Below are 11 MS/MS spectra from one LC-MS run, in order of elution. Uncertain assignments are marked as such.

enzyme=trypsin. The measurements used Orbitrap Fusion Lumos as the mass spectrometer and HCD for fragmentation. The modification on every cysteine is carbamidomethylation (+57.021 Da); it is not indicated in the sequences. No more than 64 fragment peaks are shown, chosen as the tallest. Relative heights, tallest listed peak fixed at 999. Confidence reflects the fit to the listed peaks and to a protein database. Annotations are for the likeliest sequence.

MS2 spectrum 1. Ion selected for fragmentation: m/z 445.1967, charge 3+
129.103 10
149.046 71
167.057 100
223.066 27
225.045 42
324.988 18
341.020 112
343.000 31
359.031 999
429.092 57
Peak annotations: y_1-H2O at 129.10
Assignment: NSEEFENEAHK [60%]; else other [40%]

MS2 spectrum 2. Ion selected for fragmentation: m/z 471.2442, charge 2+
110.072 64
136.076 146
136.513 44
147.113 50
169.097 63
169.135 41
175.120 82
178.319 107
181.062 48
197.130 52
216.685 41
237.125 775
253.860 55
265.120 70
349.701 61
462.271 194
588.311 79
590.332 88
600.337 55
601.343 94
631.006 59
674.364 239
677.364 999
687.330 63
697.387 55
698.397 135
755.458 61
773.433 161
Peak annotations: y_1 +R at 175.12, y_4 +SIS at 462.27, y_5 +Q at 590.33, y_6 +S at 677.36, b_2 +TY at 265.12, a_2 at 237.13, Imm-Y at 136.08
Assignment: TYSQSISR [75%]; else other [25%]

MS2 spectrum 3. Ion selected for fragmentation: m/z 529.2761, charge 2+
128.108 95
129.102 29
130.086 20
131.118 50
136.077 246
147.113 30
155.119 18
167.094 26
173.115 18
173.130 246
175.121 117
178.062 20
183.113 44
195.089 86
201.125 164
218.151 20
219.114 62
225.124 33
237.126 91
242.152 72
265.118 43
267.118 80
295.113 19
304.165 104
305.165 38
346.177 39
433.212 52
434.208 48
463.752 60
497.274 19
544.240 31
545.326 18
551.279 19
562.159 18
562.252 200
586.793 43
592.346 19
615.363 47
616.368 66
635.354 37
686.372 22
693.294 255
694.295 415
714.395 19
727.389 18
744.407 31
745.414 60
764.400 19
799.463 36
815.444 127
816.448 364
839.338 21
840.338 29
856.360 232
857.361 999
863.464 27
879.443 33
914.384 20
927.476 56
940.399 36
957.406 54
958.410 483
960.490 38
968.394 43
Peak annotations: y_1 +K at 147.11, y_7 at 863.46, b_2 +GH at 195.09, b_6 at 635.35, b_7 +E at 764.40, y_1-H2O at 129.10, y_1-NH3 at 130.09, y_7-CH4SO at 799.46, a_2 at 167.09, parent-CH4SO++ at 497.27
Assignment: GHIDLVEM[Oxidation]K [90%]
Mods: oxidation on M8
Monoisotopic mass: 1056.5274 Da
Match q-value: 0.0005
Further peaks fit a co-eluting peptide: VTYMEEER (2+), giving y_1 at 175.12, b_2 at 201.13, y_2 at 304.17, y_4 at 562.25, y_5 at 693.29, y_6 at 856.36, y_7 at 957.41

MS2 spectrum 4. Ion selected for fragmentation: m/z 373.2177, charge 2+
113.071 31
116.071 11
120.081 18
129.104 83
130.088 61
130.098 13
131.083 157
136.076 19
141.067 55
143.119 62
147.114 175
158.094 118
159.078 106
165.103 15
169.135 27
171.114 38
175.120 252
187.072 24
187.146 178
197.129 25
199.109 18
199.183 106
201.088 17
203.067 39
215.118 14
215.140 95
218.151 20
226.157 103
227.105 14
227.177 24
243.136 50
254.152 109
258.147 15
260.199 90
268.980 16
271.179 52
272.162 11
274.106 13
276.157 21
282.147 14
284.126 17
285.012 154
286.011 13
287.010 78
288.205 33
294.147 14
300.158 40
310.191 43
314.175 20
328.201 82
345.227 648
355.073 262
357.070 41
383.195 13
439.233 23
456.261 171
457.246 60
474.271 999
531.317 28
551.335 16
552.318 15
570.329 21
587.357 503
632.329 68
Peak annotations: y_1 +R at 175.12, y_2 +L at 288.21, y_3 +G at 345.23, y_4 +E at 474.27, y_5 +I at 587.36, b_2 +GT at 159.08, b_3 +I at 272.16, y_1-NH3 at 158.09, y_2-NH3 at 271.18, y_3-NH3 at 328.20, y_4-H2O at 456.26, y_4-NH3 at 457.25, y_5-NH3 at 570.33, b_2-H2O at 141.07, b_3-H2O at 254.15, b_4-H2O at 383.20, a_2 at 131.08, GL-CO internal at 143.12, GL internal at 171.11, EG internal at 187.07, TI-CO internal at 187.15, TI-H2O internal at 197.13, TI internal at 215.14, IE internal at 243.14, IEG-H2O internal at 282.15, IEG internal at 300.16
Assignment: GTIEGLR [85%]; else other [15%]
Mods: none
Monoisotopic mass: 744.4130 Da
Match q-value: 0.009

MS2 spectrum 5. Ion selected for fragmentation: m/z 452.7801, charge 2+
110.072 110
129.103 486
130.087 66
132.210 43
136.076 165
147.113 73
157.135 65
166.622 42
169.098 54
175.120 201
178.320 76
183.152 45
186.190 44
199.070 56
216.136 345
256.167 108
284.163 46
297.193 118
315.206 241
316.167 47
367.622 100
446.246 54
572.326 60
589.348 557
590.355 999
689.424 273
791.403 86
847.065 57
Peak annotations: y_1 +K at 147.11, y_5 at 590.36, y_6 +V at 689.42, b_2 +KS at 216.14, b_3 +V at 315.21, y_1-H2O at 129.10, y_1-NH3 at 130.09, b_3-H2O at 297.19
Assignment: KSVVESKK [40%]; else other [60%]

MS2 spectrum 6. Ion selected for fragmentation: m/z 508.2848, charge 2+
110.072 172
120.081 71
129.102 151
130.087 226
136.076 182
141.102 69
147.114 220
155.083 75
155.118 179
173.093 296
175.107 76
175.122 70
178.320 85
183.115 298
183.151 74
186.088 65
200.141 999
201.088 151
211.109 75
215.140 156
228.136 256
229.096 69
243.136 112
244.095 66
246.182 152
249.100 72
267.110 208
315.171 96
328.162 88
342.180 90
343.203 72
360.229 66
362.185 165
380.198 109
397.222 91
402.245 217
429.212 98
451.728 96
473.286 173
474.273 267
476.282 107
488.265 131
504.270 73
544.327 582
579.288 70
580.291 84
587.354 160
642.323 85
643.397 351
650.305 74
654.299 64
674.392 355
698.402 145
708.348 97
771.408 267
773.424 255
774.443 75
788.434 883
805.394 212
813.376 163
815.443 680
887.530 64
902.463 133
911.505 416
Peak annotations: y_1 +K at 147.11, y_2 +V at 246.18, y_3 +N at 360.23, y_4 +N at 474.27, y_5 +L at 587.35, y_6 +S at 674.39, y_7 +N at 788.43, b_2 +NL at 228.14, b_3 +N at 342.18, b_4 +S at 429.21, y_1-H2O at 129.10, y_1-NH3 at 130.09, y_3-NH3 at 343.20, y_7-NH3 at 771.41, b_2-NH3 at 211.11, a_2 at 200.14, LNS internal at 315.17, NNV internal at 328.16
Assignment: NLNSLNNVK [99%]
Mods: none
Monoisotopic mass: 1014.5458 Da
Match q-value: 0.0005
Further peaks fit a co-eluting peptide: AEGDVAALNR (2+), giving y_1 at 175.12, b_2 at 201.09, y_4 at 473.29, y_5 at 544.33, y_6 at 643.40, y_8 at 815.44

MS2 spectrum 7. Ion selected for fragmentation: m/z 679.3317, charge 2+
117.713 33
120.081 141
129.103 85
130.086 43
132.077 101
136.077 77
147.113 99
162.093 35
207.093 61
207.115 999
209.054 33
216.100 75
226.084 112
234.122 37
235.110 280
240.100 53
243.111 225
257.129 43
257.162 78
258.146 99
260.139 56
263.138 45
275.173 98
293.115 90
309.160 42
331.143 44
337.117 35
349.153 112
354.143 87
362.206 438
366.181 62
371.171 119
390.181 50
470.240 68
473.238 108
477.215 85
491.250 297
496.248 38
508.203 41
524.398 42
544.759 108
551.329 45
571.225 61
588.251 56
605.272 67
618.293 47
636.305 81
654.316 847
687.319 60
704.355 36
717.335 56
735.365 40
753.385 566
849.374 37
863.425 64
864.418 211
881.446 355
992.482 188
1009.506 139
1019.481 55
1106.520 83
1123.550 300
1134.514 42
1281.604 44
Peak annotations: y_1 +K at 147.11, y_2 +Q at 275.17, y_3 +S at 362.21, y_4 +E at 491.25, y_5 +Y at 654.32, y_6 +V at 753.39, y_7 +Q at 881.45, y_8 +Q at 1009.51, y_9 +N at 1123.55, b_2 +SF at 235.11, b_3 +N at 349.15, b_4 +Q at 477.22, b_5 +Q at 605.27, y_1-H2O at 129.10, y_1-NH3 at 130.09, y_2-H2O at 257.16, y_2-NH3 at 258.15, y_4-H2O at 473.24, y_5-H2O at 636.31, y_6-H2O at 735.37, y_7-H2O at 863.43, y_7-NH3 at 864.42, y_8-NH3 at 992.48, y_8-H2O++ at 496.25, y_9-NH3 at 1106.52, b_3-H2O at 331.14, b_5-NH3 at 588.25, b_6-NH3 at 687.32, a_2 at 207.12, SQ internal at 216.10, NQ internal at 243.11, QQ internal at 257.13, YE internal at 293.12, NQQ internal at 371.17, FNQ internal at 390.18, NQQV internal at 470.24, Imm-F at 120.08, Imm-Y at 136.08
Assignment: SFNQQVYESQK [99%]
Mods: none
Monoisotopic mass: 1356.6310 Da
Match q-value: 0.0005

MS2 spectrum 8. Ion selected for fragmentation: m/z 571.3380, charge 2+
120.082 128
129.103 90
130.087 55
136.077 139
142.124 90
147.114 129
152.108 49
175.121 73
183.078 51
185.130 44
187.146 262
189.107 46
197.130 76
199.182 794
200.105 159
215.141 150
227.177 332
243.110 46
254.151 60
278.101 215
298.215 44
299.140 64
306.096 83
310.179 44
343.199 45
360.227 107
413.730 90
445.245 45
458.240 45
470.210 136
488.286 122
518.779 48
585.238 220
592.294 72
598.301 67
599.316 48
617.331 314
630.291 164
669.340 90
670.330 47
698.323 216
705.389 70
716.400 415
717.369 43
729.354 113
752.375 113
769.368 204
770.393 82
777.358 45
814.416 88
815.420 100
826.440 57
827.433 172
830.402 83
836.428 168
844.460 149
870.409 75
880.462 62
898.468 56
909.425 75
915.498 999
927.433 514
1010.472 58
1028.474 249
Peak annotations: y_1 +K at 147.11, y_3 +NV at 360.23, y_4 +Q at 488.29, y_5 +E at 617.33, y_6 +V at 716.40, y_7 +Q at 844.46, y_8 +A at 915.50, b_2 +LI at 227.18, b_3 +A at 298.22, y_1-H2O at 129.10, y_1-NH3 at 130.09, y_3-NH3 at 343.20, y_5-H2O at 599.32, y_7-NH3 at 827.43, y_7-H2O++ at 413.73, y_8-NH3 at 898.47, a_2 at 199.18, IA internal at 185.13, AQ internal at 200.11, QN internal at 243.11
Assignment: LIAQVEQNVK [99%]
Mods: none
Monoisotopic mass: 1140.6503 Da
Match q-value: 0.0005
Further peaks fit a co-eluting peptide: HLSPYATLTVGDSSHK (3+), giving y_4 at 458.24, b_5 at 598.30, y_6 at 630.29, b_6 at 669.34, y_7 at 729.35, b_7 at 770.39, y_8 at 830.40

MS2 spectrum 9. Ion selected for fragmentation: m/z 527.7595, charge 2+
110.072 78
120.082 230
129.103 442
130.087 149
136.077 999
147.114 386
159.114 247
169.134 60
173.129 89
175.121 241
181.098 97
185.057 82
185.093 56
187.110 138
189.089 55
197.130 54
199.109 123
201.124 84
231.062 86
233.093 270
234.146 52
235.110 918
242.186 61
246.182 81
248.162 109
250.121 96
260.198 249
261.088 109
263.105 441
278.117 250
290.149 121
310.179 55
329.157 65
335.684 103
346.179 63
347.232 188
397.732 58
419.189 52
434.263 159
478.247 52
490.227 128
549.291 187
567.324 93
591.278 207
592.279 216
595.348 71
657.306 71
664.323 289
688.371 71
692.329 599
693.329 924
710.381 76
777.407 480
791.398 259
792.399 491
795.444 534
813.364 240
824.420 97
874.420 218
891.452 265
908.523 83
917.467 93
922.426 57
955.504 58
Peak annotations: y_1 +K at 147.11, y_2 +L at 260.20, y_3 +S at 347.23, y_4 +S at 434.26, y_5 +D at 549.29, y_6 +D at 664.32, y_7 +L at 777.41, y_8 +N at 891.45, b_2 +YN at 278.12, y_1-H2O at 129.10, y_1-NH3 at 130.09, y_2-H2O at 242.19, y_8-NH3 at 874.42, b_2-NH3 at 261.09, a_2 at 250.12, Imm-Y at 136.08
Assignment: YNLDDSSLK [99%]
Mods: none
Monoisotopic mass: 1053.4979 Da
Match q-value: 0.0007

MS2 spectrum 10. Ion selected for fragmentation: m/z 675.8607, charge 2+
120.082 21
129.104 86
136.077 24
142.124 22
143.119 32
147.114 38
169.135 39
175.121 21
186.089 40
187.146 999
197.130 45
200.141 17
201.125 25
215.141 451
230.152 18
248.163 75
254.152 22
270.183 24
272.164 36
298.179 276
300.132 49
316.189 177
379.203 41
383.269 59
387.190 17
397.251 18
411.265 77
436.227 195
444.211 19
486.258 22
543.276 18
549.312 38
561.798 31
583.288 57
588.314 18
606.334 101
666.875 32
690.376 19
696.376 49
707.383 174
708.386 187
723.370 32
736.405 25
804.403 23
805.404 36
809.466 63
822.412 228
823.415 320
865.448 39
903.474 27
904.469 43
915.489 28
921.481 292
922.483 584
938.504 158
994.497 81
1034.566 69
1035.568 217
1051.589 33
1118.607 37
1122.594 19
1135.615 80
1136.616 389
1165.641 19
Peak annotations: y_1 +R at 175.12, y_5 at 583.29, y_6 +I at 696.38, y_7 +L at 809.47, y_8 +E at 938.50, y_9 +I at 1051.59, y_10 +N at 1165.64, b_2 +AN at 186.09, b_3 +N at 300.13, y_8-NH3 at 921.48, y_9-NH3 at 1034.57, Imm-F at 120.08
Assignment: ANNIELISSSFR [90%]
Mods: none
Monoisotopic mass: 1349.6939 Da
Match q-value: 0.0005
Further peaks fit a co-eluting peptide: TLTIVDTGIGMTK (2+), giving y_1 at 147.11, b_2 at 215.14, y_2 at 248.16, b_3 at 316.19, y_3 at 379.20, y_4 at 436.23, y_5 at 549.31, y_6 at 606.33, y_7 at 707.38, y_8 at 822.41, y_11 at 1135.62

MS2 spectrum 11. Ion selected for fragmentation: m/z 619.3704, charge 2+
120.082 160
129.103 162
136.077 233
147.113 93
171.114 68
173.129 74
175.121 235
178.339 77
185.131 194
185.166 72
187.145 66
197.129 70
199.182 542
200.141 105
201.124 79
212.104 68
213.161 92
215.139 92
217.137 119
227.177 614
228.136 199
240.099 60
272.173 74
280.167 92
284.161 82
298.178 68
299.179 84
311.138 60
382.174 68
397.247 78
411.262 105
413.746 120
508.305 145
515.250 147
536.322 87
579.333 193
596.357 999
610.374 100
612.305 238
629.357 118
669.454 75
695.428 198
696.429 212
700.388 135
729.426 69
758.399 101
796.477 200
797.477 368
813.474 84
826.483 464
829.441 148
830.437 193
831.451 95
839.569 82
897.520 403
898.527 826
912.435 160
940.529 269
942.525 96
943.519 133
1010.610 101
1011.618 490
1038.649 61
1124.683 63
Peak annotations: y_1 +R at 175.12, y_2 +P at 272.17, y_7 at 729.43, y_8 +P at 826.48, y_8++ at 413.75, y_9 +N at 940.53, b_2 +IA at 185.13, parent-H2O++ at 610.37
Assignment: IAINPGSISLPR [85%]; else other [15%]
Mods: none
Monoisotopic mass: 1236.7190 Da
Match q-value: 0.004
Further peaks fit a co-eluting peptide: IGGVQQDTILAEGLHFR (3+), giving b_2 at 171.11, b_3 at 228.14, y_5 at 629.36, y_6 at 758.40, y_7 at 829.44, y_8 at 942.53